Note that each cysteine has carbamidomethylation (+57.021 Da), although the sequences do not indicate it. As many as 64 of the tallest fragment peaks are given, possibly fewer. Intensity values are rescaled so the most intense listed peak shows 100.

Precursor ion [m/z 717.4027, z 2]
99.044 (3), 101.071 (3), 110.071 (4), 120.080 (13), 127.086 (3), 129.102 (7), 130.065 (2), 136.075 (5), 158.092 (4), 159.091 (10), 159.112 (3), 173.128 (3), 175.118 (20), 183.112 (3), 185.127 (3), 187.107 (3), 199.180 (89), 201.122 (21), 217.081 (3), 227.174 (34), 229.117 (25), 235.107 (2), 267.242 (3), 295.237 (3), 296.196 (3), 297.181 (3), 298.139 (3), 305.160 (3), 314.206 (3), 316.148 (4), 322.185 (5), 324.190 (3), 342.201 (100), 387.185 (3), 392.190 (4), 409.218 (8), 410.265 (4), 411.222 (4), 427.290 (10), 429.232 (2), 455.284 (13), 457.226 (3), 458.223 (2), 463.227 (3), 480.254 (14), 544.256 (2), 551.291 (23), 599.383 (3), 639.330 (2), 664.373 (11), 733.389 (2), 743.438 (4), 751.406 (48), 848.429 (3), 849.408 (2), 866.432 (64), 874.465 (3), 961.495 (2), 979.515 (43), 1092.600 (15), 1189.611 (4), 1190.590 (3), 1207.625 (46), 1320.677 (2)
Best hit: LIDLLDSLAASFR [almost certain, 99%]
Mods: none; Monoisotopic mass: 1432.7926 Da; Mass error: -1.2 ppm; Intensity explained: 89%; Bonds covered: 11 of 12; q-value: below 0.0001; Source protein: UDP-N-acetylglucosamine 2-epimerase (NITMOv2_3487, A0A0K2GG94); Protein positions: 220-232; Observed mass: 1432.791 Da; Residues the ladder does not order: none
Matched peaks: F immonium (120.080), y1-NH3 (158.092), internal SL-CO (173.128), y1 (175.118), internal SL-H2O (183.112), internal LA (185.127), a2 (199.180), internal SL (201.122), b2 (227.174), internal ID (229.117), internal SF (235.107), internal LDS-H2O (298.139), y2-NH3 (305.160), a3 (314.206), internal LDS (316.148), y2 (322.185), b3-H2O (324.190), b3 (342.201), internal DSLA (387.185), y3-NH3 (392.190), y3 (409.218), a4 (427.290), internal LLDS (429.232), b4 (455.284), internal DLLD (457.226), y4-NH3 (463.227), y4 (480.254), y5 (551.291), y6 (664.373), y7-H2O (733.389), y7 (751.406), y8-H2O (848.429), y8-NH3 (849.408), y8 (866.432), y9 (979.515), y10 (1092.600), y11-H2O (1189.611), y11-NH3 (1190.590), y11 (1207.625)

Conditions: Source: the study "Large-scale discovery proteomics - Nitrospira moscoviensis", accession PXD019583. The sample originates from Nitrospira moscoviensis. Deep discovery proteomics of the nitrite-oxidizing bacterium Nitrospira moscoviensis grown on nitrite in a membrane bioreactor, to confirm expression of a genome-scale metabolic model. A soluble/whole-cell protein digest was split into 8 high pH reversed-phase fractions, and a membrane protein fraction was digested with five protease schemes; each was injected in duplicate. Recorded for this sample: run type: fraction series; strain: M-1; genome: NZ_CP011801.1; material: cells; medium: NOB mineral salts medium with nitrite; setting: membrane bioreactor, steady state; extract: soluble protein fraction, high pH reversed-phase fractionated; fraction: high pH fraction 8. Cleavage enzyme: trypsin. Which instrument? Q Exactive.